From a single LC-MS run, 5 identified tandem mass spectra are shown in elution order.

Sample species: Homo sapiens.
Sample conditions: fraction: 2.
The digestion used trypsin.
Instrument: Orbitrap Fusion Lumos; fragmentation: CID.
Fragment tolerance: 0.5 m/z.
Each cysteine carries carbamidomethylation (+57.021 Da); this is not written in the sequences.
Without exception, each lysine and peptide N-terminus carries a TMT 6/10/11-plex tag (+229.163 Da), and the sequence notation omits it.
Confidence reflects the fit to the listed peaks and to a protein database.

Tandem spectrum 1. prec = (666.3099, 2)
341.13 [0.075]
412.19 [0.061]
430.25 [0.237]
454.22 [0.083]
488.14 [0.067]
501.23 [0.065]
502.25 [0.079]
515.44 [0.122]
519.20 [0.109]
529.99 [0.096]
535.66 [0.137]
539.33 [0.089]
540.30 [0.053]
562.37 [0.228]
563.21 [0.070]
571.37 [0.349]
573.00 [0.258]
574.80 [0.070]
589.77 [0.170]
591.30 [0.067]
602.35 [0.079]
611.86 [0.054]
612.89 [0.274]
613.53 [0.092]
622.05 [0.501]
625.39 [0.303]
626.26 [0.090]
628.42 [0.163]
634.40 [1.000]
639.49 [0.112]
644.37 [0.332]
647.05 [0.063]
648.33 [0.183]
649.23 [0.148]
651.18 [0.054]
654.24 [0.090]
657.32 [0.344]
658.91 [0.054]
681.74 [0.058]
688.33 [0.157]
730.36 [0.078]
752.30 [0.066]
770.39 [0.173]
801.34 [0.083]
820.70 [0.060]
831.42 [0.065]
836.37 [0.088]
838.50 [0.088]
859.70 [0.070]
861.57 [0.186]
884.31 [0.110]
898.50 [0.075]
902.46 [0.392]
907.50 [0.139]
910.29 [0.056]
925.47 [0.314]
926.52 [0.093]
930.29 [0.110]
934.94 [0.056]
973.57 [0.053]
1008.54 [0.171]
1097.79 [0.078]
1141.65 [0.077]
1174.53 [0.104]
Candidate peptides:
1. GDGGGDGGGGGPSR - highly likely, 90%
Annotation:
341.13 [0.075] y3-H2O
412.19 [0.061] n/a
430.25 [0.237] n/a
454.22 [0.083] n/a
488.14 [0.067] a4
501.23 [0.065] n/a
502.25 [0.079] n/a
515.44 [0.122] n/a
519.20 [0.109] n/a
529.99 [0.096] y6
535.66 [0.137] n/a
539.33 [0.089] n/a
540.30 [0.053] n/a
562.37 [0.228] n/a
563.21 [0.070] n/a
571.37 [0.349] n/a
573.00 [0.258] b5
574.80 [0.070] n/a
589.77 [0.170] n/a
591.30 [0.067] n/a
602.35 [0.079] n/a
611.86 [0.054] n/a
612.89 [0.274] n/a
613.53 [0.092] n/a
622.05 [0.501] n/a
625.39 [0.303] n/a
626.26 [0.090] n/a
628.42 [0.163] n/a
634.40 [1.000] n/a
639.49 [0.112] n/a
644.37 [0.332] y8
647.05 [0.063] n/a
648.33 [0.183] n/a
649.23 [0.148] n/a
651.18 [0.054] n/a
654.24 [0.090] n/a
657.32 [0.344] p-H2O++
658.91 [0.054] n/a
681.74 [0.058] n/a
688.33 [0.157] b6
730.36 [0.078] n/a
752.30 [0.066] n/a
770.39 [0.173] n/a
801.34 [0.083] n/a
820.70 [0.060] n/a
831.42 [0.065] a9
836.37 [0.088] n/a
838.50 [0.088] n/a
859.70 [0.070] n/a
861.57 [0.186] n/a
884.31 [0.110] n/a
898.50 [0.075] b10-H2O
902.46 [0.392] n/a
907.50 [0.139] n/a
910.29 [0.056] n/a
925.47 [0.314] n/a
926.52 [0.093] n/a
930.29 [0.110] y12
934.94 [0.056] n/a
973.57 [0.053] b11
1008.54 [0.171] n/a
1097.79 [0.078] n/a
1141.65 [0.077] n/a
1174.53 [0.104] n/a

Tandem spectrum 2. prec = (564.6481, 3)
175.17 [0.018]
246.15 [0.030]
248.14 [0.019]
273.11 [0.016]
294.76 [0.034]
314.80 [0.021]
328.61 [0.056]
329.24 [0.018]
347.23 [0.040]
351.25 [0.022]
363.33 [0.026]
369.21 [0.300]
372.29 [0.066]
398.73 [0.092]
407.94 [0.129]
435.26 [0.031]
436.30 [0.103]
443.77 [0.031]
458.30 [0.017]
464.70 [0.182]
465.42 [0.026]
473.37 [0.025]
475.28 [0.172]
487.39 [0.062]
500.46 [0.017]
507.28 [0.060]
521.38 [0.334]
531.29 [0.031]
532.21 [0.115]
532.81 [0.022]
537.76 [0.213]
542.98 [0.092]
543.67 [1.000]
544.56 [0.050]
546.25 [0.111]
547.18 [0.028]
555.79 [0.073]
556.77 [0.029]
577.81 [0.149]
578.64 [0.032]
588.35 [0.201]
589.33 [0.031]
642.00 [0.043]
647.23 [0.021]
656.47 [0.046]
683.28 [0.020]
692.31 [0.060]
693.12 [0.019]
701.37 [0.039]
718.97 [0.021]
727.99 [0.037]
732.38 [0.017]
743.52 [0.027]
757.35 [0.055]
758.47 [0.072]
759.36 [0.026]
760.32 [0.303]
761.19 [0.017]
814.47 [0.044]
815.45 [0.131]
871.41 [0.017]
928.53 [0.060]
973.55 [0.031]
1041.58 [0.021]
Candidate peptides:
1. SLSLIANLSGCTAR - highly likely, 90%
Annotation:
175.17 [0.018] n/a
246.15 [0.030] y2
248.14 [0.019] n/a
273.11 [0.016] n/a
294.76 [0.034] n/a
314.80 [0.021] n/a
328.61 [0.056] n/a
329.24 [0.018] n/a
347.23 [0.040] y3
351.25 [0.022] n/a
363.33 [0.026] n/a
369.21 [0.300] n/a
372.29 [0.066] n/a
398.73 [0.092] n/a
407.94 [0.129] b6++
435.26 [0.031] n/a
436.30 [0.103] n/a
443.77 [0.031] n/a
458.30 [0.017] n/a
464.70 [0.182] b7++
465.42 [0.026] n/a
473.37 [0.025] n/a
475.28 [0.172] y9++
487.39 [0.062] n/a
500.46 [0.017] n/a
507.28 [0.060] y4
521.38 [0.334] b8++
531.29 [0.031] n/a
532.21 [0.115] y10++
532.81 [0.022] n/a
537.76 [0.213] n/a
542.98 [0.092] n/a
543.67 [1.000] n/a
544.56 [0.050] n/a
546.25 [0.111] y5-H2O
547.18 [0.028] y5-H2O iso1
555.79 [0.073] n/a
556.77 [0.029] n/a
577.81 [0.149] n/a
578.64 [0.032] n/a
588.35 [0.201] y11++
589.33 [0.031] n/a
642.00 [0.043] n/a
647.23 [0.021] n/a
656.47 [0.046] n/a
683.28 [0.020] n/a
692.31 [0.060] n/a
693.12 [0.019] n/a
701.37 [0.039] n/a
718.97 [0.021] n/a
727.99 [0.037] n/a
732.38 [0.017] n/a
743.52 [0.027] b5
757.35 [0.055] n/a
758.47 [0.072] n/a
759.36 [0.026] n/a
760.32 [0.303] n/a
761.19 [0.017] n/a
814.47 [0.044] b6
815.45 [0.131] n/a
871.41 [0.017] n/a
928.53 [0.060] b7
973.55 [0.031] n/a
1041.58 [0.021] b8

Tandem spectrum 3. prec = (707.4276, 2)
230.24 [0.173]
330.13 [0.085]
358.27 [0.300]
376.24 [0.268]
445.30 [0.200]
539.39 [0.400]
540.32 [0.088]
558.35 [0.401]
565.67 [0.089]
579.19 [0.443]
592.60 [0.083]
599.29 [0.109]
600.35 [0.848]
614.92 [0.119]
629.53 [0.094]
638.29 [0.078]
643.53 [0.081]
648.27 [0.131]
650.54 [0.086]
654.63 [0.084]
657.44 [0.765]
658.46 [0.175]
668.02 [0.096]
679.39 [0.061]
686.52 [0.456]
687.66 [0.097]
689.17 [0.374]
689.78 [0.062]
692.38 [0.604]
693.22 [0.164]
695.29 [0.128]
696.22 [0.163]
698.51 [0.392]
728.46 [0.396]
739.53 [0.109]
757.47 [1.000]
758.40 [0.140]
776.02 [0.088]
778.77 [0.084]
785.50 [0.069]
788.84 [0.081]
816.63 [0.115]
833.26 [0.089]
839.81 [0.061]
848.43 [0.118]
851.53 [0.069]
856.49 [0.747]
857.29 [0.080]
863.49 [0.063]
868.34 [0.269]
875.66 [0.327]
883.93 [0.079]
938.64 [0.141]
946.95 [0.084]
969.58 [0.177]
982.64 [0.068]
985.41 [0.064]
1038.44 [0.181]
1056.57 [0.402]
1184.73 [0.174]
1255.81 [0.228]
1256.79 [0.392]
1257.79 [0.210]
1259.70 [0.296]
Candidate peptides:
1. QSLVAFYK - almost certain, 99%
Annotation:
230.24 [0.173] n/a
330.13 [0.085] a1
358.27 [0.300] b1
376.24 [0.268] y1
445.30 [0.200] b2
539.39 [0.400] y2
540.32 [0.088] n/a
558.35 [0.401] b3
565.67 [0.089] n/a
579.19 [0.443] n/a
592.60 [0.083] n/a
599.29 [0.109] n/a
600.35 [0.848] n/a
614.92 [0.119] n/a
629.53 [0.094] n/a
638.29 [0.078] n/a
643.53 [0.081] n/a
648.27 [0.131] n/a
650.54 [0.086] n/a
654.63 [0.084] n/a
657.44 [0.765] b4
658.46 [0.175] b4 iso1
668.02 [0.096] n/a
679.39 [0.061] n/a
686.52 [0.456] y3
687.66 [0.097] y3 iso1
689.17 [0.374] n/a
689.78 [0.062] n/a
692.38 [0.604] n/a
693.22 [0.164] n/a
695.29 [0.128] n/a
696.22 [0.163] n/a
698.51 [0.392] p-H2O++
728.46 [0.396] b5
739.53 [0.109] n/a
757.47 [1.000] y4
758.40 [0.140] y4 iso1
776.02 [0.088] n/a
778.77 [0.084] n/a
785.50 [0.069] n/a
788.84 [0.081] n/a
816.63 [0.115] n/a
833.26 [0.089] n/a
839.81 [0.061] n/a
848.43 [0.118] n/a
851.53 [0.069] n/a
856.49 [0.747] y5
857.29 [0.080] n/a
863.49 [0.063] n/a
868.34 [0.269] n/a
875.66 [0.327] b6
883.93 [0.079] n/a
938.64 [0.141] n/a
946.95 [0.084] n/a
969.58 [0.177] y6
982.64 [0.068] n/a
985.41 [0.064] n/a
1038.44 [0.181] n/a
1056.57 [0.402] y7
1184.73 [0.174] n/a
1255.81 [0.228] n/a
1256.79 [0.392] n/a
1257.79 [0.210] n/a
1259.70 [0.296] n/a

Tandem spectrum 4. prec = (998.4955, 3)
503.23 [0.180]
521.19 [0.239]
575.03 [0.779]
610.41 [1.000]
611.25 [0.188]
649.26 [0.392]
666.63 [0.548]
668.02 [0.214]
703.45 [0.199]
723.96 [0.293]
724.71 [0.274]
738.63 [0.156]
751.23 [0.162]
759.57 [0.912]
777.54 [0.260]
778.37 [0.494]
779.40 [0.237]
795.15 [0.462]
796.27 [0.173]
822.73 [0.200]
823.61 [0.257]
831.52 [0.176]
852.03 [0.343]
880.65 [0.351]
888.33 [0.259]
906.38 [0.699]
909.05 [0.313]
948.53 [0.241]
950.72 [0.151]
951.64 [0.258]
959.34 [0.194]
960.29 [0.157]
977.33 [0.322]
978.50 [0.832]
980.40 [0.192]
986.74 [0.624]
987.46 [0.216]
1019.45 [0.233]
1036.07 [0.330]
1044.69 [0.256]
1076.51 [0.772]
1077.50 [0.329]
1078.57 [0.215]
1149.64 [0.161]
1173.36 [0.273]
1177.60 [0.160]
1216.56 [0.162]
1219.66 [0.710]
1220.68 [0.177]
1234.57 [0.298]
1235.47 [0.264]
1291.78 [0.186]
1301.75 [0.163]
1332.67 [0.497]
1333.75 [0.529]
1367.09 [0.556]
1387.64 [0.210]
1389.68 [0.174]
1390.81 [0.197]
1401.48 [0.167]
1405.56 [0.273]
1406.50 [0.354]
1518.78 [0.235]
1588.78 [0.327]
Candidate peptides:
1. LDFTAWNAAIGGAAGGGGTGLQEQQMSR - almost certain, 99%
Annotation:
503.23 [0.180] y4-H2O
521.19 [0.239] y4
575.03 [0.779] n/a
610.41 [1.000] n/a
611.25 [0.188] n/a
649.26 [0.392] y5
666.63 [0.548] n/a
668.02 [0.214] n/a
703.45 [0.199] y14++
723.96 [0.293] b12++
724.71 [0.274] n/a
738.63 [0.156] n/a
751.23 [0.162] n/a
759.57 [0.912] n/a
777.54 [0.260] b5
778.37 [0.494] y6
779.40 [0.237] y6 iso1
795.15 [0.462] b14++
796.27 [0.173] n/a
822.73 [0.200] n/a
823.61 [0.257] b15++
831.52 [0.176] y18++
852.03 [0.343] b16++
880.65 [0.351] b17++
888.33 [0.259] y7-H2O or y19++
906.38 [0.699] y7
909.05 [0.313] b18++
948.53 [0.241] n/a
950.72 [0.151] n/a
951.64 [0.258] n/a
959.34 [0.194] b19++ or y21++
960.29 [0.157] n/a
977.33 [0.322] n/a
978.50 [0.832] n/a
980.40 [0.192] n/a
986.74 [0.624] n/a
987.46 [0.216] n/a
1019.45 [0.233] y8
1036.07 [0.330] n/a
1044.69 [0.256] b21++
1076.51 [0.772] y9
1077.50 [0.329] n/a
1078.57 [0.215] n/a
1149.64 [0.161] n/a
1173.36 [0.273] b23++
1177.60 [0.160] y10
1216.56 [0.162] y11-H2O
1219.66 [0.710] b9
1220.68 [0.177] b9 iso1
1234.57 [0.298] y11
1235.47 [0.264] y11 iso1
1291.78 [0.186] n/a
1301.75 [0.163] n/a
1332.67 [0.497] b10
1333.75 [0.529] n/a
1367.09 [0.556] b26++
1387.64 [0.210] y14-H2O
1389.68 [0.174] b11
1390.81 [0.197] n/a
1401.48 [0.167] n/a
1405.56 [0.273] y14
1406.50 [0.354] n/a
1518.78 [0.235] n/a
1588.78 [0.327] b14

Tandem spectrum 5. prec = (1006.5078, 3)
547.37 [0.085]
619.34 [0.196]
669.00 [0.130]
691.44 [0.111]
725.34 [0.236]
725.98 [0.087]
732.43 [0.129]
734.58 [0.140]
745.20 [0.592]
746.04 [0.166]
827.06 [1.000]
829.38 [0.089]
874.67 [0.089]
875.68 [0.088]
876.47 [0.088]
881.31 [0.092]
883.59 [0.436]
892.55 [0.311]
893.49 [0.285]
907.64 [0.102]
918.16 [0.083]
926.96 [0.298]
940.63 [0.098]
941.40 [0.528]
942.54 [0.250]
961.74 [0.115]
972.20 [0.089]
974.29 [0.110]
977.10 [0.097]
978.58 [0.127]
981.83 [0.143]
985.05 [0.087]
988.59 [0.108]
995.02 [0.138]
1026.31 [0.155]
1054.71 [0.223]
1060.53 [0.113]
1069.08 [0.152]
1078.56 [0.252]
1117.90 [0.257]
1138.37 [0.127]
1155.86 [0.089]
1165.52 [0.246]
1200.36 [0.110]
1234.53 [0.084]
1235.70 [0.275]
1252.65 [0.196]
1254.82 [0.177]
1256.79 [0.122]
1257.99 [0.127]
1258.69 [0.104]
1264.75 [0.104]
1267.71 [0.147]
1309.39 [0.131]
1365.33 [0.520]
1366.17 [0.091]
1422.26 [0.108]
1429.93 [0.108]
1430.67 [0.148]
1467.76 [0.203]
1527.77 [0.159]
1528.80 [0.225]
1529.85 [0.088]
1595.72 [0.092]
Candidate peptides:
1. FQSVTNTMESIQGLSSWCIENK - almost certain, 99%
Annotation:
547.37 [0.085] n/a
619.34 [0.196] y3
669.00 [0.130] n/a
691.44 [0.111] b4
725.34 [0.236] b11-H2O++
725.98 [0.087] n/a
732.43 [0.129] y4
734.58 [0.140] b11++
745.20 [0.592] n/a
746.04 [0.166] n/a
827.06 [1.000] b13++
829.38 [0.089] n/a
874.67 [0.089] n/a
875.68 [0.088] n/a
876.47 [0.088] n/a
881.31 [0.092] n/a
883.59 [0.436] b14++
892.55 [0.311] y5
893.49 [0.285] n/a
907.64 [0.102] n/a
918.16 [0.083] b15-H2O++
926.96 [0.298] b15++
940.63 [0.098] y14++
941.40 [0.528] n/a
942.54 [0.250] n/a
961.74 [0.115] n/a
972.20 [0.089] n/a
974.29 [0.110] n/a
977.10 [0.097] n/a
978.58 [0.127] n/a
981.83 [0.143] n/a
985.05 [0.087] n/a
988.59 [0.108] n/a
995.02 [0.138] n/a
1026.31 [0.155] n/a
1054.71 [0.223] b17-H2O++
1060.53 [0.113] y6-H2O
1069.08 [0.152] n/a
1078.56 [0.252] y6
1117.90 [0.257] n/a
1138.37 [0.127] n/a
1155.86 [0.089] n/a
1165.52 [0.246] y7
1200.36 [0.110] b19++
1234.53 [0.084] n/a
1235.70 [0.275] n/a
1252.65 [0.196] y8
1254.82 [0.177] n/a
1256.79 [0.122] n/a
1257.99 [0.127] n/a
1258.69 [0.104] n/a
1264.75 [0.104] b20++
1267.71 [0.147] b9
1309.39 [0.131] n/a
1365.33 [0.520] n/a
1366.17 [0.091] n/a
1422.26 [0.108] n/a
1429.93 [0.108] n/a
1430.67 [0.148] n/a
1467.76 [0.203] b11
1527.77 [0.159] n/a
1528.80 [0.225] n/a
1529.85 [0.088] n/a
1595.72 [0.092] b12